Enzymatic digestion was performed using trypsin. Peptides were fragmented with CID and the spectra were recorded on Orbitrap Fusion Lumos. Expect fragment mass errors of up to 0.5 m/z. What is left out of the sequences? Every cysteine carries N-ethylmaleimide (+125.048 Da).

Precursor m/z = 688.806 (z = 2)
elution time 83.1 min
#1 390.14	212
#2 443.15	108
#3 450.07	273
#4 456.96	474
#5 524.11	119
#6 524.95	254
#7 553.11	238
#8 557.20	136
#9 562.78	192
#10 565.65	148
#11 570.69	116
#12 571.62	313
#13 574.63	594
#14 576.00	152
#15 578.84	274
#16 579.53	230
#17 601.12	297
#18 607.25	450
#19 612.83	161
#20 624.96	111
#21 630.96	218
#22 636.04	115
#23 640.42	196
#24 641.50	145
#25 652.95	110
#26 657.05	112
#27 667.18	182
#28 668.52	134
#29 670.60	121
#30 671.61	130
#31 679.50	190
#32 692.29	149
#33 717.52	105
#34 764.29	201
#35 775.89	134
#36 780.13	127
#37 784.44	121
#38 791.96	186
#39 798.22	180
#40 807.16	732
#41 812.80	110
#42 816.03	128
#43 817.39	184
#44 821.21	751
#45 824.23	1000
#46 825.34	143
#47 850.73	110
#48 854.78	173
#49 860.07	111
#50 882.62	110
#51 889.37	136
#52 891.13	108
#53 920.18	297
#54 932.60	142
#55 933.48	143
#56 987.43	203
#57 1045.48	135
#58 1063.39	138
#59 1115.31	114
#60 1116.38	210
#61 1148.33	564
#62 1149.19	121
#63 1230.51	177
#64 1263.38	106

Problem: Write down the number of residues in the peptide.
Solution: It contains 11 residues.

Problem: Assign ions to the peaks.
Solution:
ion	m/z
y4	450.07
b3	456.96
y9^2	574.63
b5-18	667.18
parent-18^2	679.50
y6	692.29
b6-18	780.13
b6	798.22
y7	807.16
y8	920.18
b9	1115.31
y9	1148.33
y9 13C	1149.19
y10	1263.38

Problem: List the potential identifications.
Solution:
  LDCLDLEGMDK | 0.99

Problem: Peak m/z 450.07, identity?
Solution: The m/z 450.07 peak is y4, meaning the last 4 residues (GMDK), charge 1+.

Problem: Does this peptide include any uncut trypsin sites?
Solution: No.

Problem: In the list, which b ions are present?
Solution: b3, b6 and b9.